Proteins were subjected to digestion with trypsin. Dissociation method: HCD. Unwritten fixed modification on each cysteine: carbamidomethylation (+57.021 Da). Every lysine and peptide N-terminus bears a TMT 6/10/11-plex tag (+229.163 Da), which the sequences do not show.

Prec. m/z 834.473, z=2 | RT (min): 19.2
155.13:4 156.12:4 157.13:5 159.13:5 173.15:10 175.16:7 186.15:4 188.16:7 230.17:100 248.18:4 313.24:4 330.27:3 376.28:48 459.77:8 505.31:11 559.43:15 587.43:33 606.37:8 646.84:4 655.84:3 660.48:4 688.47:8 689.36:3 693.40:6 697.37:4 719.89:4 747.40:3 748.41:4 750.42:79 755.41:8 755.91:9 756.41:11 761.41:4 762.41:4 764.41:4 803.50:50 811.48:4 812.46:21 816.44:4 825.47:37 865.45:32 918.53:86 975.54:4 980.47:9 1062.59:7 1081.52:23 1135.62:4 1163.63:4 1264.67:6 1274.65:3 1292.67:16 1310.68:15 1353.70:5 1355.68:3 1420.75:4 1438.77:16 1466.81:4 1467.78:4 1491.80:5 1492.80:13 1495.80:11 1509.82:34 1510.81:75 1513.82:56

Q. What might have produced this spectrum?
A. KTDDGSTEK - 99%

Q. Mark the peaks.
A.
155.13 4 ?
156.12 4 ?
157.13 5 ?
159.13 5 ?
173.15 10 ?
175.16 7 ?
186.15 4 ?
188.16 7 ?
230.17 100 intact tag
248.18 4 ?
313.24 4 ?
330.27 3 ?
376.28 48 y1
459.77 8 b4²⁺
505.31 11 y2
559.43 15 a1
587.43 33 b1
606.37 8 y3
646.84 4 b8²⁺
655.84 3 ?
660.48 4 a2
688.47 8 b2
689.36 3 ?
693.40 6 y4
697.37 4 ?
719.89 4 ?
747.40 3 ?
748.41 4 ?
750.42 79 y5
755.41 8 ?
755.91 9 ?
756.41 11 ?
761.41 4 ?
762.41 4 ?
764.41 4 ?
803.50 50 b3
811.48 4 ?
812.46 21 ?
816.44 4 ?
825.47 37 precursor-H2O²⁺
865.45 32 y6
918.53 86 b4
975.54 4 ?
980.47 9 y7
1062.59 7 b6
1081.52 23 y8
1135.62 4 ?
1163.63 4 b7
1264.67 6 a8
1274.65 3 b8-H2O
1292.67 16 b8
1310.68 15 ?
1353.70 5 ?
1355.68 3 ?
1420.75 4 ?
1438.77 16 ?
1466.81 4 ?
1467.78 4 ?
1491.80 5 ?
1492.80 13 ?
1495.80 11 ?
1509.82 34 ?
1510.81 75 ?
1513.82 56 ?

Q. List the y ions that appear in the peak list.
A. y1, y2, y3, y4, y5, y6, y7 and y8.

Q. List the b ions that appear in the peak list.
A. b1, b2, b3, b4, b6, b7 and b8.

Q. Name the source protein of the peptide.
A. Scaffold attachment factor B1 (Safb, D3YXK2, Mus musculus), residues 549 to 557.